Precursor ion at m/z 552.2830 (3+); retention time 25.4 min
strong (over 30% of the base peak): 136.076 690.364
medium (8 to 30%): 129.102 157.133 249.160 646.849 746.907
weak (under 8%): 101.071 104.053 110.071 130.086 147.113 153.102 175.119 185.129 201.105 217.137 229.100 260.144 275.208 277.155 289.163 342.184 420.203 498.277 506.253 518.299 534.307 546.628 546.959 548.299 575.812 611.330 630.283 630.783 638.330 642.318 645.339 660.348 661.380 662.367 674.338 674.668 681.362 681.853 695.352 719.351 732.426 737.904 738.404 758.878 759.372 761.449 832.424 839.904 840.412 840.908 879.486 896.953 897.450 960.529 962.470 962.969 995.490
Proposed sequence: no confident match
Observed mass: 1653.827 Da

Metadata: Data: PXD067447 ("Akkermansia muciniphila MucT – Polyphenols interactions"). Species: Akkermansia muciniphila ATCC BAA-835. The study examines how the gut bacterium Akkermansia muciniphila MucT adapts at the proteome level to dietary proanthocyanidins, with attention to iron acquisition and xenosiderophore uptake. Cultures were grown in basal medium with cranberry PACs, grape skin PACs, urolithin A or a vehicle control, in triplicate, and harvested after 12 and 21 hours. Sample conditions: strain: MucT (ATCC BAA-835); material: cells; medium: basal medium; treatment: vehicle control; time: 21 h. The digesting enzyme was trypsin. Instrument: Orbitrap Exploris 480 (fragmentation by HCD).